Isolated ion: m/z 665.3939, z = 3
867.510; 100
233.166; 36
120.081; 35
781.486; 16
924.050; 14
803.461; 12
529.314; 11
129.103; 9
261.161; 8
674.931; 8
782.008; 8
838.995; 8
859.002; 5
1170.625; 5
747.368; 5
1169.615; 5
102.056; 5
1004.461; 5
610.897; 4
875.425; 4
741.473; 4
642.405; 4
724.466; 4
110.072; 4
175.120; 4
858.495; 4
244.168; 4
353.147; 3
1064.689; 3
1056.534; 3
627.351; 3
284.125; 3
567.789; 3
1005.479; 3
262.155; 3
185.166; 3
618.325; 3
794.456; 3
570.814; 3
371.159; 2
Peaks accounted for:
- 102.056: imm(E)
- 120.081: imm(F)
- 129.103: y1-H2O
- 233.166: a2
- 261.161: b2
- 529.314: y4
- 570.814: b10^2+
- 610.897: y10^2+
- 627.351: b11^2+
- 642.405: y5
- 674.931: y11^2+
- 724.466: y12^2+
- 741.473: y6
- 781.486: y13^2+
- 838.995: y14^2+
- 858.495: y15-H2O^2+
- 859.002: y15-NH3^2+
- 867.510: y15^2+
- 924.050: y16^2+
- 1064.689: y9
Best hit: FLGDNVQRPLLVLPERK
Confidence in the match: 0.99
PTMs: none; Monoisotopic mass: 1993.1473 Da; Precursor error: +6.3 ppm; Backbone bonds with an ion: 12 of 16; Species: Acididesulfobacillus acetoxydans; Precursor neutral mass: 1993.160 Da; Residues whose order the peaks leave open: P9-L10, P14-K17

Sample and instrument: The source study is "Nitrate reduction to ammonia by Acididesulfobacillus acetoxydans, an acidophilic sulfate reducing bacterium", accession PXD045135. The sample originates from Acididesulfobacillus acetoxydans. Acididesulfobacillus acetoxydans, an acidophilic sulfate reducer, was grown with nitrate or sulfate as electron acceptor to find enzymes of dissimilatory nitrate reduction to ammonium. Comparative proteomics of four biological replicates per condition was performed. Sample details: strain: DSM 29876; material: cells; medium: anoxic basal medium with glycerol and yeast extract; time: mid-exponential phase; treatment: sulfate as electron acceptor (20 mM sulfate). Proteolysis: trypsin. Instrument and fragmentation method: Orbitrap Exploris 480, HCD.